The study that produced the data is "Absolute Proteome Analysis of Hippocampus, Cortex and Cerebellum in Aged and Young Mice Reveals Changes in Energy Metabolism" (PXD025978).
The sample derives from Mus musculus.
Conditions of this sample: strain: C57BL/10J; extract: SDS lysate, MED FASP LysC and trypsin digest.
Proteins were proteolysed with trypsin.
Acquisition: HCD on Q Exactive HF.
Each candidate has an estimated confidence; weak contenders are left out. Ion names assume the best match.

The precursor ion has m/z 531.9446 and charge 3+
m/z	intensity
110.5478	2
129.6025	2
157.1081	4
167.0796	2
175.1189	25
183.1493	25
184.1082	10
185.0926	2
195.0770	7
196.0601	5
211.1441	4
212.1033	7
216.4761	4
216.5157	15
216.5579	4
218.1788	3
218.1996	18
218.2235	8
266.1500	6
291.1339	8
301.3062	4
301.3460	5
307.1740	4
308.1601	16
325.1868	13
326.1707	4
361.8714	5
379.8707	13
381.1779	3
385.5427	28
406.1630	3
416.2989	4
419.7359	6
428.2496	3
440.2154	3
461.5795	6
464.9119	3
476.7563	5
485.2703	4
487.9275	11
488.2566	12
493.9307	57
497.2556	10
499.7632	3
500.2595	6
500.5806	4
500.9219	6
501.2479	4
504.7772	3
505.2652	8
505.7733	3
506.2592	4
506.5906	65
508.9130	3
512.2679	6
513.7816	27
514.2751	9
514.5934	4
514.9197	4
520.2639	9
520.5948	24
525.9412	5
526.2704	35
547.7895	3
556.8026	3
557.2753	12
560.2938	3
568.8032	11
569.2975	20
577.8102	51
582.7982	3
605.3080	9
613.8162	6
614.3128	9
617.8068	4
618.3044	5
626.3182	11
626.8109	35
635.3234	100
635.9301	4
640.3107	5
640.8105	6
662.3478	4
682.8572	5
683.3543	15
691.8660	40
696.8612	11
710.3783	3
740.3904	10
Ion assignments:
* 175.1189 = y1
* 266.1500 = y4²⁺
* 428.2496 = y7²⁺
* 485.2703 = y8²⁺
* 513.7816 = y9²⁺
* 577.8102 = y10²⁺
* 635.3234 = y11²⁺
* 691.8660 = y12²⁺
* 461.5795 = y12³⁺
* 740.3904 = y13²⁺
* 493.9307 = y13³⁺
* 212.1033 = b2
* 325.1868 = b3
* 440.2154 = b4
* 157.1081 = y1-H2O
* 514.2751 = y4-NH3
* 419.7359 = y7-NH3²⁺
* 476.7563 = y8-NH3²⁺
* 504.7772 = y9-H2O²⁺
* 505.2652 = y9-NH3²⁺
* 568.8032 = y10-H2O²⁺
* 569.2975 = y10-NH3²⁺
* 626.3182 = y11-H2O²⁺
* 626.8109 = y11-NH3²⁺
* 682.8572 = y12-H2O²⁺
* 683.3543 = y12-NH3²⁺
* 195.0770 = b2-NH3
* 307.1740 = b3-H2O
* 308.1601 = b3-NH3
* 184.1082 = a2
* 525.9412 = precursor-H2O³⁺
* 526.2704 = precursor-NH3³⁺
* 183.1493 = internal PI-CO
* 211.1441 = internal PI
* 326.1707 = internal PID
Candidate peptides:
1. NPIDQGNPARARER, probability 0.99
Mods: none
Precursor error: -0.7 ppm
Matched intensity: 59%
Bond coverage: 9 of 13
Taxon: Mus musculus
Precursor neutral mass: 1592.812 Da